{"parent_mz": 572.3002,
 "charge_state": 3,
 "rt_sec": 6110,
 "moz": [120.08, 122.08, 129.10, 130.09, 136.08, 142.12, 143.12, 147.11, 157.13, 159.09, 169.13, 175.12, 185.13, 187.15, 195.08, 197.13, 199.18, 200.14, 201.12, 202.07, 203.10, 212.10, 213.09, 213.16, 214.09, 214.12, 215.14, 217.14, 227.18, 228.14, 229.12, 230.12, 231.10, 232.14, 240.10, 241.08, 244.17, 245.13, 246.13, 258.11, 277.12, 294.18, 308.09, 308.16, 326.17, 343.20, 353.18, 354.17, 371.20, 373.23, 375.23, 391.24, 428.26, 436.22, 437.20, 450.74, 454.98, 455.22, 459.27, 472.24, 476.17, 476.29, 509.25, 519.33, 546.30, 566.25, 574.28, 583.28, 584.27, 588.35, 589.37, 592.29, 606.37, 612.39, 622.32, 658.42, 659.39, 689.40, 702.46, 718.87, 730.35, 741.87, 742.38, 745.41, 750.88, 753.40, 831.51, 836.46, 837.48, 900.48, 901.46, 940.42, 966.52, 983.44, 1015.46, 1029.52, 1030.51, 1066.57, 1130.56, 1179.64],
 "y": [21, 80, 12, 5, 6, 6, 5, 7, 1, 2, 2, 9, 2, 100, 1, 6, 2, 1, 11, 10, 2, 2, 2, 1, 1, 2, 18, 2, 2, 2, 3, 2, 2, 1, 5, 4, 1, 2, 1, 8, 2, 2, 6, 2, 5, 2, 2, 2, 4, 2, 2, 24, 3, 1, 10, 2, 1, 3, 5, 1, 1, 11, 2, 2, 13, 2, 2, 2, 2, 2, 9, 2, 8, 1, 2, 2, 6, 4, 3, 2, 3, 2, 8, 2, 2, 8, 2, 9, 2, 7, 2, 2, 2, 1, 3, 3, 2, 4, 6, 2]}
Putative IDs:
#1 TIQELTEFM[+15.9949]SKPFK 99%
Calculated mass: 1713.8648 Da
Error: +8.2 ppm
Matched intensity: 50%
Cleavages seen: 12 of 13
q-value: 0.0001
Measured neutral mass: 1713.879 Da
Order not shown by the fragments: T1-I2
Ion assignments: 120.08 (Imm-F) | 129.10 (y1-H2O+) | 130.09 (y1-NH3+) | 147.11 (y1+) | 187.15 (a2+) | 197.13 (b2-H2O+) | 203.10 (int TE-CO) | 213.09 (int TE-H2O) | 215.14 (b2+) | 217.14 (int PF-CO) | 230.12 (int QE-CO) | 231.10 (int TE) | 240.10 (int QE-H2O) | 245.13 (int PF) | 258.11 (int QE) | 277.12 (int EF) | 294.18 (y2+) | 326.17 (b3-NH3+) | 343.20 (b3+) | 353.18 (int IQE-H2O) | 371.20 (int IQE) | 373.23 (y3-H2O+) | 391.24 (y3+) | 450.74 (y7++) | 455.22 (b4-NH3+) | 472.24 (b4+) | 519.33 (y4+) | 588.35 (y5-H2O+) | 606.37 (y5+) | 622.32 (y10++) | 689.40 (y6-CH4SO+) | 718.87 (y12-CH4SO++) | 741.87 (y12-H2O++) | 750.88 (y12++) | 753.40 (y6+) | 900.48 (y7+) | 1029.52 (y8+) | 1130.56 (y9+) | 1179.64 (y10-CH4SO+)
Likely also present: HSGNLTFEEILTISR, charge 3, m/z 572.97; its peaks: 175.12 (y1+) | 375.23 (y3+) | 476.29 (y4+) | 509.25 (b5+) | 589.37 (y5+) | 702.46 (y6+) | 1015.46 (b9+)

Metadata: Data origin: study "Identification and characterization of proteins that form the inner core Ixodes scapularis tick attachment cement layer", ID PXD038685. Species in the dataset: Ixodes scapularis and Oryctolagus cuniculus. Sample details: extract: urea protein extract, trypsin digest. Cleaved with trypsin. Instrument = Q Exactive HF.